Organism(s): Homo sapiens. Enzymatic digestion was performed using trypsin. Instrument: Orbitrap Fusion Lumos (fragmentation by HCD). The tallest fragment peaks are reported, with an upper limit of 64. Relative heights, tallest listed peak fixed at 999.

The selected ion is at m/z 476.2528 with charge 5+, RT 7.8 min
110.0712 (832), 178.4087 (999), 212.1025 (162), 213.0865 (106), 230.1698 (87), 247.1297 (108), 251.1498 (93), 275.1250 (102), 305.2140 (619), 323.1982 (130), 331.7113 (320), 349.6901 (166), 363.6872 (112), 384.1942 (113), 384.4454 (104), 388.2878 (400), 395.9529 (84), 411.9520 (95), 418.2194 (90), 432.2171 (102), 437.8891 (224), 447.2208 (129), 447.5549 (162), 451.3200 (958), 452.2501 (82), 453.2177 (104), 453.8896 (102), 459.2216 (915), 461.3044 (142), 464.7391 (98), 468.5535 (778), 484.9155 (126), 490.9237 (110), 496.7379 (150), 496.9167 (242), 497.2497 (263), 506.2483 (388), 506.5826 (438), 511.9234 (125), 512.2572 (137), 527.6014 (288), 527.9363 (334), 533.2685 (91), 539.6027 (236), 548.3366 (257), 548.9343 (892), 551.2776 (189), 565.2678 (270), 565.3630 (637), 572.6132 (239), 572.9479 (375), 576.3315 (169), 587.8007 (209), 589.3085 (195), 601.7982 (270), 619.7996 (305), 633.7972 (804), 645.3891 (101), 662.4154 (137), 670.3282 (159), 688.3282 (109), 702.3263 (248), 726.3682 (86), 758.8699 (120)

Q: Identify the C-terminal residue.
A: K, that is, lysine.

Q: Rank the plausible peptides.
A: {"[TMTpro]-M[Oxidation]HHHEHHHLQAPNK[TMTpro]": 0.99}

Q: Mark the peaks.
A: 110.07 [imm H], 212.10 [internal-PN], 247.13 [internal-HH-CO], 251.15 [internal-HL], 275.13 [internal-HH], 305.21 [whole tag], 323.20 [y3-NH3++], 331.71 [y3++], 363.69 [b3++], 432.22 [b4++], 451.32 [y1+], 452.25 [b1+], 468.55 [b8+++], 496.74 [b5++], 506.25 [b9+++], 506.58 [b9+++ isotope], 548.34 [y2-NH3+], 548.93 [b10+++], 565.27 [b6++], 565.36 [y2+], 572.61 [b11+++], 572.95 [b11+++ isotope], 589.31 [b2+], 633.80 [b7++], 645.39 [y3-NH3+], 662.42 [y3+], 702.33 [b8++], 726.37 [b3+], 758.87 [b9++]

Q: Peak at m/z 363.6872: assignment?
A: The ion b3++ accounts for m/z 363.6872: the first 3 residues (MHH), charge 2+.

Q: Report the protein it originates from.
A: C1GALT1-specific chaperone 1 (C1GALT1C1, Q96EU7), residues 36 to 49.